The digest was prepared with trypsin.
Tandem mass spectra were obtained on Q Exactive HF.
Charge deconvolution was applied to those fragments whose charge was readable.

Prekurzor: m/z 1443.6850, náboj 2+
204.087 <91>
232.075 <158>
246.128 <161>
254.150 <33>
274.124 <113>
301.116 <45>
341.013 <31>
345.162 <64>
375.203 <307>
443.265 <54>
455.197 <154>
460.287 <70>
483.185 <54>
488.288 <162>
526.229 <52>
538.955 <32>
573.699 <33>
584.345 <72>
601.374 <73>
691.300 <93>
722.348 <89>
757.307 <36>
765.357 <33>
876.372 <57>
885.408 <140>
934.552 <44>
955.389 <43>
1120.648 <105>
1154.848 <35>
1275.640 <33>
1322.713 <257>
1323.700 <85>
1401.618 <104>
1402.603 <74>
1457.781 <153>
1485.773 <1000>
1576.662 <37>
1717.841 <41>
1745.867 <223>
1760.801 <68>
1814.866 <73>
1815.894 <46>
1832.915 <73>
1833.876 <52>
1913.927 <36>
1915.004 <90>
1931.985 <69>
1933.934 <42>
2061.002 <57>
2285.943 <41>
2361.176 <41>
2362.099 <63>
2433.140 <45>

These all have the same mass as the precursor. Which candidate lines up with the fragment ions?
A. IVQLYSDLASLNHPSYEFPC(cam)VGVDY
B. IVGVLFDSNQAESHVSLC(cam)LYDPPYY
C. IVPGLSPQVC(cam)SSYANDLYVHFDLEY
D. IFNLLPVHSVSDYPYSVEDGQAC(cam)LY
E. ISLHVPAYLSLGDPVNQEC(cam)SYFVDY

Best fit: D

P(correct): 0.99
Peak identities: 232.075 [internal AC(cam)], 246.128 [internal C(cam)L-CO], 274.124 [internal C(cam)L], 301.116 [internal DGQ], 345.162 [internal AC(cam)L], 375.203 [b3], 455.197 [y3], 488.288 [b4], 526.229 [y4], 584.345 [b5-NH3], 601.374 [b5], 934.552 [b8], 955.389 [y8], 1120.648 [b10], 1322.713 [b12], 1401.618 [y12], 1457.781 [a13], 1485.773 [b13], 1745.867 [b15], 1815.894 [b16-NH3], 1832.915 [b16], 1931.985 [b17], 2061.002 [b18], 2361.176 [b21]